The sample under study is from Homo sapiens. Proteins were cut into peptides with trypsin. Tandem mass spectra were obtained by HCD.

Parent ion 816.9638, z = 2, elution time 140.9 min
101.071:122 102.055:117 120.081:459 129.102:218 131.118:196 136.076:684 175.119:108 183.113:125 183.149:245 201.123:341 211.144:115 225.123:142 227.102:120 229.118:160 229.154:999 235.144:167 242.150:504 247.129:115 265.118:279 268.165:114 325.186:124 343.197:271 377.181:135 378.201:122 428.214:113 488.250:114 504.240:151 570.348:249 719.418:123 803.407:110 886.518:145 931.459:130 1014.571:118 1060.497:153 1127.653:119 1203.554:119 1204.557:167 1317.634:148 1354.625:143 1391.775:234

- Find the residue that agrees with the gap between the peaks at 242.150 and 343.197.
  A difference of 101.047 is observed; it matches threonine (T), residue mass 101.048.

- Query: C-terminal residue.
  The residue is leucine or isoleucine (L/I).

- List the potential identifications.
  IQTYLQSTKPIIDL
How sure: very strong

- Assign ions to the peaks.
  {"136.08": "immonium Y", "242.15": "b2", "343.20": "b3", "570.35": "y5", "1391.78": "y12", "229.12": "y2-18", "886.52": "y8", "225.12": "b2-17", "325.19": "b3-18", "378.20": "internal-TYL", "101.07": "immonium Q", "1127.65": "y10", "1014.57": "y9", "247.13": "y2", "488.25": "b4-18"}

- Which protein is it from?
  UMP-CMP kinase (CMPK1, P30085), residues 152 to 165.

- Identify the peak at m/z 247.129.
  Peak at m/z 247.129, assigned y2: the last 2 residues (DL), charge 1+.

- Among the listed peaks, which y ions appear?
  y2, y5, y8, y9, y10 and y12.